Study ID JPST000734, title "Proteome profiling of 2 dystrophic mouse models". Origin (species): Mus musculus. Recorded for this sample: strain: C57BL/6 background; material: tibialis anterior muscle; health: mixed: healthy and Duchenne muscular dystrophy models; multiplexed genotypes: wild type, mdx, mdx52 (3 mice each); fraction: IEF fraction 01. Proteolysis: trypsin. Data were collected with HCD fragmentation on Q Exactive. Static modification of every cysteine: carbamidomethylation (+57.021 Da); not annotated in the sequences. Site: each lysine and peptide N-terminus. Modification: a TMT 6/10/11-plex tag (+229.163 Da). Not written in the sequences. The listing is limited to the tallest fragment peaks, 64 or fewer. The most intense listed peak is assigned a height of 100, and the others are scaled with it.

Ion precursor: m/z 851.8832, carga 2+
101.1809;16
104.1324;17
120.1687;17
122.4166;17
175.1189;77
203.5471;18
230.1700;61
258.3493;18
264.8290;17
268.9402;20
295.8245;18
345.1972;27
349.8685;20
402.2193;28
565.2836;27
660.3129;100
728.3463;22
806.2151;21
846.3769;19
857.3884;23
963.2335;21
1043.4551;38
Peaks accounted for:
175.1189  y(1)
230.1700  tag ion
345.1972  b(1)
402.2193  b(2)
565.2836  b(3)
660.3129  y(5)
728.3463  b(4)
846.3769  y(7)
857.3884  b(5)
1043.4551  b(7)
Match: DGYYEADLCPDR (prob. 99%)
PTMs: only the fixed ones
Chemical formula: C70[13C]4H108N17[15N]O26S
Calculated monoisotopic mass: 1701.7507 Da
Explained intensity: 66%
Bond coverage: 7 of 11
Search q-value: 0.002
Protein: Transcription factor p65 (Rela, Q04207)
Location: 97-108
Organism: Mus musculus
Precursor neutral mass: 1701.752 Da
Stretches of unproven order: A6-D7, L8-D11